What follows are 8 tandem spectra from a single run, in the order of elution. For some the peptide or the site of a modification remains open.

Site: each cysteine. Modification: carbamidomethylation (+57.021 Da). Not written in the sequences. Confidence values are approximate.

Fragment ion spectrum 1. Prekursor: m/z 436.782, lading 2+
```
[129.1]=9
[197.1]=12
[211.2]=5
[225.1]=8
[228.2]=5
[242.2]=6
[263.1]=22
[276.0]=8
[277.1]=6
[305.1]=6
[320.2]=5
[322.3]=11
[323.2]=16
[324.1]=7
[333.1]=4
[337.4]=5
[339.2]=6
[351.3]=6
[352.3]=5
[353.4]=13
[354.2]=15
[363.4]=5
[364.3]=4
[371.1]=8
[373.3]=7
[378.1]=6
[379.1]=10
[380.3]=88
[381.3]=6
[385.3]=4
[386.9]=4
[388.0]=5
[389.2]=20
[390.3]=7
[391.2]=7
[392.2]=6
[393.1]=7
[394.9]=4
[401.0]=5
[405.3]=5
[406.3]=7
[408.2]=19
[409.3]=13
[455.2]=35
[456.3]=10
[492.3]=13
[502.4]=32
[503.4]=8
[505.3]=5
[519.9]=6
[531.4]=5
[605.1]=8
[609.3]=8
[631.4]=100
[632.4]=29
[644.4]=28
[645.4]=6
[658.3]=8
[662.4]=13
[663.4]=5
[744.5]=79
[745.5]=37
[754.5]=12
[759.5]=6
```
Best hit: KLELITR
Reliability: low, 50%
Next best: IKELKNK (low, 45%)
Another sequence also explains some of the peaks.
Observed mass: 871.549 Da
Fragment ions, assuming the first: 389.2 (y_3 +ITR), 502.4 (y_4 +L), 631.4 (y_5 +E), 744.5 (y_6 +L), 242.2 (b_2 +KL), 225.1 (b_2-NH3), 353.4 (b_3-H2O), 354.2 (b_3-NH3), 390.3 (y_3 iso1), 503.4 (y_4 iso1), 632.4 (y_5 iso1), 745.5 (y_6 iso1)

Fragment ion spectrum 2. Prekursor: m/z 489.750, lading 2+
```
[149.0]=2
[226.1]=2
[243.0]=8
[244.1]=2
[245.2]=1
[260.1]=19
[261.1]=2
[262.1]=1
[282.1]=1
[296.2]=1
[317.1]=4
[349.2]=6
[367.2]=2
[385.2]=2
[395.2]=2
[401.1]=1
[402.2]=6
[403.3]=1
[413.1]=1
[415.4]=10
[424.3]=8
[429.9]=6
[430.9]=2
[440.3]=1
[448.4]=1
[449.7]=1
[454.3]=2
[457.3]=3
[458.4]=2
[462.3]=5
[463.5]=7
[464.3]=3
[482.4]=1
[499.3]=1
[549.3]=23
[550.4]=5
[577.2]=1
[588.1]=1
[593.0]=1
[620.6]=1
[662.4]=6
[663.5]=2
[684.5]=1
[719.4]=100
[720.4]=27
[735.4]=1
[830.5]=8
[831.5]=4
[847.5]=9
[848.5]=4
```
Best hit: MQGISISDK
Reliability: very high, 99%
Protein's organism: Mesomycoplasma hyopneumoniae
Observed mass: 977.485 Da
Fragment ions: 349.2 (y_3 +SDK), 462.3 (y_4 +I), 549.3 (y_5 +S), 662.4 (y_6 +I), 719.4 (y_7 +G), 847.5 (y_8 +Q), 424.3 (y_8 2+), 260.1 (b_2 +MQ), 317.1 (b_3 +G), 830.5 (y_8-NH3), 415.4 (y_8-H2O 2+), 243.0 (b_2-NH3), 402.2 (a_4), 550.4 (y_5 iso1), 663.5 (y_6 iso1), 720.4 (y_7 iso1), 831.5 (y_8-NH3 iso1), 848.5 (y_8 iso1)

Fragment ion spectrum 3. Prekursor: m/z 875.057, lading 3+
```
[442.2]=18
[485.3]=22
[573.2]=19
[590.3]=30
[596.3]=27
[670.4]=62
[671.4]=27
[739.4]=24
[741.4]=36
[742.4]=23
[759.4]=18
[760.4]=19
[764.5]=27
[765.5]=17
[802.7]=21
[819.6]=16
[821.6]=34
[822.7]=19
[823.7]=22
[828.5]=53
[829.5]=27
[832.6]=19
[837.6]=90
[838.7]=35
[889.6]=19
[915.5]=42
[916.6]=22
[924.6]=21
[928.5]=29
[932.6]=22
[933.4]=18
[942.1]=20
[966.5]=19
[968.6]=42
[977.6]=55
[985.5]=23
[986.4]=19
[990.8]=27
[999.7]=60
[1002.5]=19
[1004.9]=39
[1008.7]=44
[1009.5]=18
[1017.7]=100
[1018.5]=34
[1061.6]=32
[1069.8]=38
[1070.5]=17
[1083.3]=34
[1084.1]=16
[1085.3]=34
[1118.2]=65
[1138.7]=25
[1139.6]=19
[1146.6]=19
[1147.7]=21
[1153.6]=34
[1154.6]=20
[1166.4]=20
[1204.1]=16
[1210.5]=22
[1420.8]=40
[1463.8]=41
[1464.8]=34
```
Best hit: QAMQMPNMESQNSGSSSSAPAAAAAAK
Reliability: high, 90%
Protein's organism: Mesomycoplasma hyopneumoniae
Observed mass: 2622.149 Da
Fragment ions: 670.4 (y_8), 741.4 (y_9 +A), 828.5 (y_10 +S), 915.5 (y_11 +S), 1002.5 (y_12 +S), 1146.6 (y_14 +GS), 1017.7 (y_22 2+), 1083.3 (y_23 2+ +M), 590.3 (b_5), 739.4 (b_13 2+), 942.1 (b_18 2+), 977.6 (b_19 2+ +A), 1061.6 (b_21 2+ +PA), 485.3 (y_6-NH3), 985.5 (y_12-NH3), 442.2 (b_4-NH3), 671.4 (y_8 iso1), 829.5 (y_10 iso1), 916.6 (y_11 iso1)

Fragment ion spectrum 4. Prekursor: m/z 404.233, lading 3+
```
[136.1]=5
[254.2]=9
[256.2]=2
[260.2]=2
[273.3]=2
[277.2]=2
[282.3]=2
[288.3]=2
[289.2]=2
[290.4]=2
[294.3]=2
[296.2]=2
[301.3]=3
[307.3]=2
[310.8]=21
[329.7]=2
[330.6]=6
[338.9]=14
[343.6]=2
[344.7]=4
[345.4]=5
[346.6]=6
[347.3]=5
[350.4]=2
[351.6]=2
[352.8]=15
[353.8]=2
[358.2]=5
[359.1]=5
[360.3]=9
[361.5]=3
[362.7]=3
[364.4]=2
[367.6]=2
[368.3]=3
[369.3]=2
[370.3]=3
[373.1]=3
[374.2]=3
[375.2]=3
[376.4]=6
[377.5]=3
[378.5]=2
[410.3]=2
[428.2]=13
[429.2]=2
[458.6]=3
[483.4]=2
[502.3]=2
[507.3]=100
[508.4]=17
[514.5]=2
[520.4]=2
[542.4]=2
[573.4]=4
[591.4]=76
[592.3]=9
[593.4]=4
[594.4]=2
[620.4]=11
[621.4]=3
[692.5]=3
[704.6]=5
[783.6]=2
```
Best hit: KAVEYIFNVK
Reliability: very high, 99%
Protein's organism: Mesomycoplasma hyopneumoniae
Observed mass: 1209.677 Da
Fragment ions: 360.3 (y_3 +NVK), 507.3 (y_4 +F), 254.2 (y_4 2+), 620.4 (y_5 +I), 310.8 (y_5 2+), 428.2 (b_4), 591.4 (b_5 +Y), 352.8 (b_6 2+ +I), 573.4 (b_5-H2O), 136.1 (imm. Y), 429.2 (b_4 iso1), 508.4 (y_4 iso1), 592.3 (b_5 iso1), 621.4 (y_5 iso1)

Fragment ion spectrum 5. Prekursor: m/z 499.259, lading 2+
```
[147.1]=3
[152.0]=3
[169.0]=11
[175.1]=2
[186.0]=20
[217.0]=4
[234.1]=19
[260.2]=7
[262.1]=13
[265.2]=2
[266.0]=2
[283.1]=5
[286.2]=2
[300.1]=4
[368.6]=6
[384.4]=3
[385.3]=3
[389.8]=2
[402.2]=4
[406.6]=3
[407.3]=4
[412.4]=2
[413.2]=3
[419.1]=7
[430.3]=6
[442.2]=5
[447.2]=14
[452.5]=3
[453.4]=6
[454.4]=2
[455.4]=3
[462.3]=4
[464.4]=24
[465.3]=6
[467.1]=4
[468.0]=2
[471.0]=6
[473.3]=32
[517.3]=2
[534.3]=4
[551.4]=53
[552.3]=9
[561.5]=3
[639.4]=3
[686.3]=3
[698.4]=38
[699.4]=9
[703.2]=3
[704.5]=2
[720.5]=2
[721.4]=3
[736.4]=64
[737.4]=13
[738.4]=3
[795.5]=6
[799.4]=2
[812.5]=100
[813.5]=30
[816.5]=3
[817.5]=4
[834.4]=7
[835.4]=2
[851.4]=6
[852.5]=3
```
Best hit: GQNFSGFIK
Reliability: very high, 99%
Protein's organism: Mesomycoplasma hyopneumoniae
Observed mass: 996.503 Da
Fragment ions: 147.1 (y_1 +K), 260.2 (y_2 +I), 407.3 (y_3 +F), 464.4 (y_4 +G), 551.4 (y_5 +S), 698.4 (y_6 +F), 812.5 (y_7 +N), 186.0 (b_2 +GQ), 300.1 (b_3 +N), 447.2 (b_4 +F), 738.4 (b_7 +SGF), 851.4 (b_8 +I), 169.0 (b_2-NH3), 283.1 (b_3-NH3), 430.3 (b_4-NH3), 517.3 (b_5-NH3), 721.4 (b_7-NH3), 834.4 (b_8-NH3), 465.3 (y_4 iso1), 552.3 (y_5 iso1), 699.4 (y_6 iso1), 813.5 (y_7 iso1), 835.4 (b_8-NH3 iso1), 852.5 (b_8 iso1)

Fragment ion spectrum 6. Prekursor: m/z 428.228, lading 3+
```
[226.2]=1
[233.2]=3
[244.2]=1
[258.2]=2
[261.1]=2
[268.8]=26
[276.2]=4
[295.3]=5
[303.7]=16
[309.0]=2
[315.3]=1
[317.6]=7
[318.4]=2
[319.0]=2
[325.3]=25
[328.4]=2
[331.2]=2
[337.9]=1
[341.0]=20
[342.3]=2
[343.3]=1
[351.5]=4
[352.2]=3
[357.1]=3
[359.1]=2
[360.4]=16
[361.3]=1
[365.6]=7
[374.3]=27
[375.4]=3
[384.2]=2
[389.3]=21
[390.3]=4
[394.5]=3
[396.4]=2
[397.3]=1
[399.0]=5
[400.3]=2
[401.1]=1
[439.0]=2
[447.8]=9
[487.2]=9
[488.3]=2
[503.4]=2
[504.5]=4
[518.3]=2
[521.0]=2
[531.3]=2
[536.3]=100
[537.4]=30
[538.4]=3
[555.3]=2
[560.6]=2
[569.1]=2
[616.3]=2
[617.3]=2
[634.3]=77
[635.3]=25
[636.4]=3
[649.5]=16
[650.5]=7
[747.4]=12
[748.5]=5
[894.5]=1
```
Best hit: NKDEFIFLEK
Reliability: very high, 99%
Protein's organism: Mesomycoplasma hyopneumoniae
Observed mass: 1281.662 Da
Fragment ions: 276.2 (y_2 +EK), 389.3 (y_3 +L), 536.3 (y_4 +F), 268.8 (y_4 2+), 649.5 (y_5 +I), 325.3 (y_5 2+), 399.0 (y_6 2+ +F), 487.2 (b_4), 634.3 (b_5 +F), 317.6 (b_5 2+), 747.4 (b_6 +I), 374.3 (b_6 2+), 894.5 (b_7 +F), 447.8 (b_7 2+), 504.5 (b_8 2+ +L), 258.2 (y_2-H2O), 616.3 (b_5-H2O), 617.3 (b_5-NH3), 390.3 (y_3 iso1), 488.3 (b_4 iso1), 537.4 (y_4 iso1), 635.3 (b_5 iso1), 650.5 (y_5 iso1), 748.5 (b_6 iso1)

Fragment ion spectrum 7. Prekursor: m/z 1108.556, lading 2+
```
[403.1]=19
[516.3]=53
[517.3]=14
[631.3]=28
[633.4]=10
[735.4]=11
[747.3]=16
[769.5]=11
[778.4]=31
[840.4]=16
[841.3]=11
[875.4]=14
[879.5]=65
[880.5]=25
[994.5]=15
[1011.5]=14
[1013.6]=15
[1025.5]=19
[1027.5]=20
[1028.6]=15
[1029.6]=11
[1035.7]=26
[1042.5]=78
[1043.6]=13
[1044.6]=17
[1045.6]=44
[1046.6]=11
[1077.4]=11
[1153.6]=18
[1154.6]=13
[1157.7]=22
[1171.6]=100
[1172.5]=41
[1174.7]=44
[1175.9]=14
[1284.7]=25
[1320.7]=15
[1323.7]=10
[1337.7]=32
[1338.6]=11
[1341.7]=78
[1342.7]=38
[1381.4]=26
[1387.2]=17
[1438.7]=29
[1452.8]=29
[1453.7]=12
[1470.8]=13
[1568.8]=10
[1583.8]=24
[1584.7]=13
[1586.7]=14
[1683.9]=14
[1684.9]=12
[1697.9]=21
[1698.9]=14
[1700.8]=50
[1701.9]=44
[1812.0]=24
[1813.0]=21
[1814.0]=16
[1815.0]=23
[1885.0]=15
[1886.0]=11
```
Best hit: KYINNNQGIEYTFDIANAK
Reliability: very high, 99%
Protein's organism: Mesomycoplasma hyopneumoniae
Observed mass: 2215.097 Da
Fragment ions: 403.1 (y_4), 516.3 (y_5 +I), 631.3 (y_6 +D), 778.4 (y_7 +F), 879.5 (y_8 +T), 1042.5 (y_9 +Y), 1171.6 (y_10 +E), 1284.7 (y_11 +I), 1341.7 (y_12 +G), 735.4 (y_13 2+ +Q), 1583.8 (y_14 +N), 1697.9 (y_15 +N), 1812.0 (y_16 +N), 1044.6 (y_18 2+ +YI), 633.4 (b_5), 747.3 (b_6 +N), 875.4 (b_7 +Q), 1045.6 (b_9 +GI), 1174.7 (b_10 +E), 1337.7 (b_11 +Y), 1438.7 (b_12 +T), 1700.8 (b_14 +FD), 1885.0 (b_16 +IA), 1025.5 (y_9-NH3), 1153.6 (y_10-H2O), 1323.7 (y_12-H2O), 1452.8 (y_13-NH3), 840.4 (y_15-H2O 2+), 1027.5 (b_9-H2O), 1320.7 (b_11-NH3), 1568.8 (b_13-NH3), 1683.9 (b_14-NH3), 1035.7 (b_18 2+ or y_18-H2O 2+), 517.3 (y_5 iso1), 880.5 (y_8 iso1), 1043.6 (y_9 iso1), 1046.6 (b_9 iso1), 1172.5 (y_10 iso1), 1175.9 (b_10 iso1), 1338.6 (b_11 iso1), 1342.7 (y_12 iso1), 1453.7 (y_13-NH3 iso1), 1584.7 (y_14 iso1), 1684.9 (b_14-NH3 iso1), 1698.9 (y_15 iso1), 1701.9 (b_14 iso1), 1813.0 (y_16 iso1), 1886.0 (b_16 iso1)

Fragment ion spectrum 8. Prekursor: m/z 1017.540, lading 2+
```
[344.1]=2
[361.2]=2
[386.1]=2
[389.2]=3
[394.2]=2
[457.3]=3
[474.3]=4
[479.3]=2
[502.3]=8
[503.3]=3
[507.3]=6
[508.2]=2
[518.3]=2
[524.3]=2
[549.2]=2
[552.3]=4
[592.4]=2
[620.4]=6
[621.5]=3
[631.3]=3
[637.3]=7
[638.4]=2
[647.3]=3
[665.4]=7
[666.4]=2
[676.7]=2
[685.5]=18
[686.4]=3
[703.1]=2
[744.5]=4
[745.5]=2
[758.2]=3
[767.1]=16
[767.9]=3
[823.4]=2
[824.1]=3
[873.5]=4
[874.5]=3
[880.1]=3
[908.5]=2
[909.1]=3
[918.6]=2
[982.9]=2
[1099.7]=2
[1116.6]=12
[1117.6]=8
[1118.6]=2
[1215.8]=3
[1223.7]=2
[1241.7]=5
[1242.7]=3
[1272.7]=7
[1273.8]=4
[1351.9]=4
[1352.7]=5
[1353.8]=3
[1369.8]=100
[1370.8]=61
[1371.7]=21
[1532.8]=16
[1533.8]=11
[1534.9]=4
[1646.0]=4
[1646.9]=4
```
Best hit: AFGLLYPGVNEELEQARK
Reliability: very high, 99%
Protein's organism: Mesomycoplasma hyopneumoniae
Observed mass: 2033.065 Da
Fragment ions: 631.3 (y_5), 873.5 (y_7 +EL), 1116.6 (y_9 +NE), 1215.8 (y_10 +V), 1369.8 (y_12 +PG), 685.5 (y_12 2+), 767.1 (y_13 2+ +Y), 1646.0 (y_14 +L), 823.4 (y_14 2+), 880.1 (y_15 2+ +L), 389.2 (b_4), 665.4 (b_6 +LY), 918.6 (b_9 +PGV), 1352.7 (y_12-NH3), 647.3 (b_6-H2O), 361.2 (a_4), 474.3 (a_5), 1532.8 (y_13 or b_14), 666.4 (b_6 iso1), 1117.6 (y_9 iso1), 1353.8 (y_12-NH3 iso1), 1370.8 (y_12 iso1), 1646.9 (y_14 iso1)

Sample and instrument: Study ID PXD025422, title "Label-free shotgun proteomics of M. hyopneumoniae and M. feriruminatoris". Organisms in this study: Mesomycoplasma hyopneumoniae 232 and Mycoplasma feriruminatoris. Sample details: strain: 232; material: cells; medium: Hayflick medium without glucose with 0.5% sodium pyruvate; time: 48 h growth. Digestion: trypsin. For these measurements the instrument was LTQ Orbitrap Velos and fragmentation was done by CID. Fragment masses are of low resolution, good to about 0.5 m/z.